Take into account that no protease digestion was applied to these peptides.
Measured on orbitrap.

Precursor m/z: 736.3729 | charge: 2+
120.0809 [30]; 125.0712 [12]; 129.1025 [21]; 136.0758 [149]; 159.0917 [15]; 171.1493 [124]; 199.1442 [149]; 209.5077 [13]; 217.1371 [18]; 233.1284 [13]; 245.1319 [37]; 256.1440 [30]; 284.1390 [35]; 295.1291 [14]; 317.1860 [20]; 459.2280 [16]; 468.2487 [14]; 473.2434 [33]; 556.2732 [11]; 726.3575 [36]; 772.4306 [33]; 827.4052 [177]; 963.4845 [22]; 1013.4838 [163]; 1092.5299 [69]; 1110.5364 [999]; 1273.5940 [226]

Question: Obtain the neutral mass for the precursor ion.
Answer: The m/z less the proton mass (1.00728), all multiplied by 2, is 1470.731 Da.

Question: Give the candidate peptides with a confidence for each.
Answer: VVYPWTQRFFE [near certain, 99%]

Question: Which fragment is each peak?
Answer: imm(F) 120.0809, imm(Y) 136.0758, imm(W) 159.0917, a2 171.1493, b2 199.1442, PW-CO internal 256.1440, PW internal 284.1390, y2 295.1291, y5 726.3575, y6 827.4052, y7 1013.4838, y8-H2O 1092.5299, y8 1110.5364, y9 1273.5940

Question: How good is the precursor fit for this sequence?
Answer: Calculated m/z: 736.3721; error: +1.1 ppm.